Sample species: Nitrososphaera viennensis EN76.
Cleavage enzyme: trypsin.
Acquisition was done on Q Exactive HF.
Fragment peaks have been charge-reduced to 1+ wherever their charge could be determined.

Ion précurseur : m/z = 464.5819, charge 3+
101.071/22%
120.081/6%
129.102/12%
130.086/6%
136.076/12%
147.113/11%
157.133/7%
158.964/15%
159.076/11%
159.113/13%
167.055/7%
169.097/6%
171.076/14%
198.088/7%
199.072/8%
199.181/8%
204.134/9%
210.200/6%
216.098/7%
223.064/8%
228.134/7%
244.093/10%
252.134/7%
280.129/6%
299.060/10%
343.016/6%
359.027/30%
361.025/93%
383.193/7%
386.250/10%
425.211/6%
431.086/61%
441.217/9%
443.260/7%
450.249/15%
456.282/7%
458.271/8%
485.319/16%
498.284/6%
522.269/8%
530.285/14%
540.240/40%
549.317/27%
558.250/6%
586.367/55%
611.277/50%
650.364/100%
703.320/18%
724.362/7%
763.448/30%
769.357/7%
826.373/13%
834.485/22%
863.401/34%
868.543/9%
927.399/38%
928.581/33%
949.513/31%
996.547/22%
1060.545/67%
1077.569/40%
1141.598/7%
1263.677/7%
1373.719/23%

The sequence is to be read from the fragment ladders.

Charge 3+ and m/z 464.5819 put the neutral mass of the precursor at 1390.724 Da.

y series (read from the C-terminus; start 19.018, water plus a proton):
y1 147.113: +128.095 = K
y3 450.249: +303.136 = a gap (could be M(+15.99) + R, in either order)
y4 549.317: +99.068 = V
y5 650.364: +101.047 = T
y6 763.448: +113.084 = L/I
y7 834.485: +71.037 = A
y8 949.513: +115.028 = D
y9 1077.569: +128.056 = Q
y11 1263.677: +186.108 = a gap (could be S + V, in either order)
Delta (MH+ - last y): 128.05 = Q

We read the b series from the N-terminus, starting from a proton (1.007):
b2 216.098: +215.091 = a gap (could be N + T, or Q + S, in either order)
b? 558.250: +342.152 = an unresolved gap

Across the two ladders, b 216.098 to the complement of y 1263.677: 87.04 = S
Across the two ladders, b 216.098 to the complement of y 1077.569: 99.07 = V

The steps fix QSVQDALTV[303.136]K, where a mass stands for residues that they leave open. L stands for leucine or isoleucine, which have the same mass.

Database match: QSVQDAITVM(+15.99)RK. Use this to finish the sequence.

Gap 303.136 -> M(+15.99)R (303.137)
The whole peptide comes to 1390.724 Da, against 1390.724 measured.

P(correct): 99%
Assigned peaks:
a(1): 101.071
y(1)-H2O: 129.102
y(1)-NH3: 130.086
y(1): 147.113
b(2)-H2O: 198.088
b(2)-NH3: 199.072
b(2): 216.098
VQ internal: 228.134
QD internal: 244.093
y(3)-CH4SO: 386.250
b(4)-H2O: 425.211
y(3): 450.249
y(4)-CH4SO: 485.319
y(9)-H2O(2+): 530.285
b(5)-H2O: 540.240
y(4): 549.317
b(5): 558.250
y(5)-CH4SO: 586.367
b(6)-H2O: 611.277
y(5): 650.364
b(7)-H2O: 724.362
y(6): 763.448
y(7): 834.485
y(8): 949.513
y(9)-NH3: 1060.545
y(9): 1077.569
y(11): 1263.677